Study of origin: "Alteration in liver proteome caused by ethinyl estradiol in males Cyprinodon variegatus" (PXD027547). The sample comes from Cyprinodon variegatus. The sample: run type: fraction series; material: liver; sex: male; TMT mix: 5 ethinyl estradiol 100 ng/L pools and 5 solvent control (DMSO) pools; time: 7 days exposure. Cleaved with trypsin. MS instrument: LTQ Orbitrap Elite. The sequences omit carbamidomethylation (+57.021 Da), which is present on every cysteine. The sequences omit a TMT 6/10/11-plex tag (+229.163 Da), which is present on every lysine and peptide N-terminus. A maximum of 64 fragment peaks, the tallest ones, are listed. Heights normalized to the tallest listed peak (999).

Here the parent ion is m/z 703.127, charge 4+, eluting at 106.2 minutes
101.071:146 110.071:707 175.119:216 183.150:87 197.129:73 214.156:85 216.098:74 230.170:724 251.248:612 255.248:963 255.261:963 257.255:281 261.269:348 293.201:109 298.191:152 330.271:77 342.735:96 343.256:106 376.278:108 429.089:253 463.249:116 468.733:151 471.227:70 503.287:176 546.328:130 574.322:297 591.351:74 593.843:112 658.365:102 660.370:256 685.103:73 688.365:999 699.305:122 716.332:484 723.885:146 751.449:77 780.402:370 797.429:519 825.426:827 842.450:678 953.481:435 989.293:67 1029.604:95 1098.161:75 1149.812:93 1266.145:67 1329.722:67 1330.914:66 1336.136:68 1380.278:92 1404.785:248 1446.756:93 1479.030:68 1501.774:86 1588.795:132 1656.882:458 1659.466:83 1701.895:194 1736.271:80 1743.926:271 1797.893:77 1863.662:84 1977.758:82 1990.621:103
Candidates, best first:
  ICANHQISPLMELKPNAGSDR, 0.99
Formula: C114[13C]8H203N33[15N]2O36S2 | Theoretical neutral mass: 2808.4780 Da | Bonds covered: 13 of 20
Peak assignments: 101.071 (imm. Q), 110.071 (imm. H), 175.119 (y1), 216.098 (int. AGS), 230.170 (cleaved tag), 343.256 (b1), 468.733 (b6-17(2+)), 471.227 (int. PLME), 503.287 (b2), 546.328 (a3), 574.322 (b3), 593.843 (y9(2+)), 658.365 (y10(2+)), 660.370 (a4), 688.365 (b4), 699.305 (y7-17), 716.332 (y7), 723.885 (y11(2+)), 797.429 (a5), 825.426 (b5), 953.481 (b6), 1446.756 (y11), 1656.882 (y13), 1743.926 (y14)